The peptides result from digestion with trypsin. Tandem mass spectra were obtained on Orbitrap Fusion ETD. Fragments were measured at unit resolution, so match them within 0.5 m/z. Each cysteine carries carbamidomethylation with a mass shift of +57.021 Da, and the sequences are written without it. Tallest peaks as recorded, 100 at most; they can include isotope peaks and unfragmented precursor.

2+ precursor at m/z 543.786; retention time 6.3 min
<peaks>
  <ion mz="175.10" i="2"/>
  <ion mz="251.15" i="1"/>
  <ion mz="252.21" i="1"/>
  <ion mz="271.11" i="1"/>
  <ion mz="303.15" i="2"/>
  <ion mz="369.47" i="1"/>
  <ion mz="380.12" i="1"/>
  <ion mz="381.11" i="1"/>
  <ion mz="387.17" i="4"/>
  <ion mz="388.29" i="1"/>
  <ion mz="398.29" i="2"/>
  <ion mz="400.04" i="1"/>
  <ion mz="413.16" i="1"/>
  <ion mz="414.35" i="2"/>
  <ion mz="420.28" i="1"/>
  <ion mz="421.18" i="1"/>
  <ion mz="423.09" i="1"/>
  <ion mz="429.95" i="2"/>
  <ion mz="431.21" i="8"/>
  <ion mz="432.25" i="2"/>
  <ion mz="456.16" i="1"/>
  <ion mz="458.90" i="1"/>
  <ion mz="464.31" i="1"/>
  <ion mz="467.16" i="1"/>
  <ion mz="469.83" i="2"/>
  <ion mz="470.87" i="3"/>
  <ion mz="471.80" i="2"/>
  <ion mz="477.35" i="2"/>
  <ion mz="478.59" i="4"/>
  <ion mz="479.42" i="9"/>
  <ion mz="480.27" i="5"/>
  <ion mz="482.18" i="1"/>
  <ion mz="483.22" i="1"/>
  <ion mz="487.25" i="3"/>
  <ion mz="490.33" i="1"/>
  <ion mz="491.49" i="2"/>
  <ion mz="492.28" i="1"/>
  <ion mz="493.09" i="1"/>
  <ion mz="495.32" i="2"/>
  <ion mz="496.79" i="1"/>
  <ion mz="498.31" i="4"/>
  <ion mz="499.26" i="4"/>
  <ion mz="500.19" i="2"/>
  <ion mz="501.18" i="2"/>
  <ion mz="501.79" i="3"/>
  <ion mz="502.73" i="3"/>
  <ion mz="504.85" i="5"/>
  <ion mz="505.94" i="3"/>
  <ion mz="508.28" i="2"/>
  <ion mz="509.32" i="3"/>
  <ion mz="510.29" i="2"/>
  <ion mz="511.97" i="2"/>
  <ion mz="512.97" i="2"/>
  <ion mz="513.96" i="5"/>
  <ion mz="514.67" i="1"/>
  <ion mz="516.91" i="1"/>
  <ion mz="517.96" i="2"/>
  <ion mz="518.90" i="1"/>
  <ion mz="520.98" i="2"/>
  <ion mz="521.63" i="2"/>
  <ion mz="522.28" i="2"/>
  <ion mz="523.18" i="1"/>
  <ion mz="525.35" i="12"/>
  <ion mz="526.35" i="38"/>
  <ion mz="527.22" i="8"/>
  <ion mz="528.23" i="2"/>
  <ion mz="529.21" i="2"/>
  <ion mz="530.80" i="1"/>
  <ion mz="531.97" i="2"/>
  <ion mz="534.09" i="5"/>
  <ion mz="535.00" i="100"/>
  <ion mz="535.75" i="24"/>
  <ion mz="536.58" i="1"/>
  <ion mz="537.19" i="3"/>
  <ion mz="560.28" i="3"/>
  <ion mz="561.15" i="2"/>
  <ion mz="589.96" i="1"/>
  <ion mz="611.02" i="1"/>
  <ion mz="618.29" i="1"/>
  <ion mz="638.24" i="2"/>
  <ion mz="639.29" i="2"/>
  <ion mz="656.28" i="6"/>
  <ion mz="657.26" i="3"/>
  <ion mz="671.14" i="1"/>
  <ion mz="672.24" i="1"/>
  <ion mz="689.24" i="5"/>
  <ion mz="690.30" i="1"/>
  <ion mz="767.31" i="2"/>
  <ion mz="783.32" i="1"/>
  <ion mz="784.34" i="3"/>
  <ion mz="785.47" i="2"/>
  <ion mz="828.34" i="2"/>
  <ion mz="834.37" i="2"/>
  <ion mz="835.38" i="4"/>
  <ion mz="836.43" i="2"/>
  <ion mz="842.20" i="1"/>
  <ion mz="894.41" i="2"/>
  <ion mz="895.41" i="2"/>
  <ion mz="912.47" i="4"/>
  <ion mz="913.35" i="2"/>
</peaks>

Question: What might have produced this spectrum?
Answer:
#1 QLREEQQR, almost certain, 99%

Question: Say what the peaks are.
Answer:
- y3+, 431.21
- y3+ 13C, 432.25
- y7++, 479.42
- a4+, 499.26
- b4-H2O+, 509.32
- b4+, 527.22
- b4+ 13C, 528.23
- prec-H2O++, 535.00
- prec-NH3++, 535.75
- y4+, 560.28
- b5-NH3+, 639.29
- b5+, 656.28
- b5+ 13C, 657.26
- y5+, 689.24
- y5+ 13C, 690.30
- b6+, 784.34
- b7+, 912.47
- b7+ 13C, 913.35

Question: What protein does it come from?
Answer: Plectin (Plec, Q9QXS1), residues 2674 to 2681.

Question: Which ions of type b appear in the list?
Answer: b4, b5, b6 and b7.

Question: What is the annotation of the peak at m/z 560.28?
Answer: m/z 560.28: y4+, the last 4 residues (EQQR), charge 1+.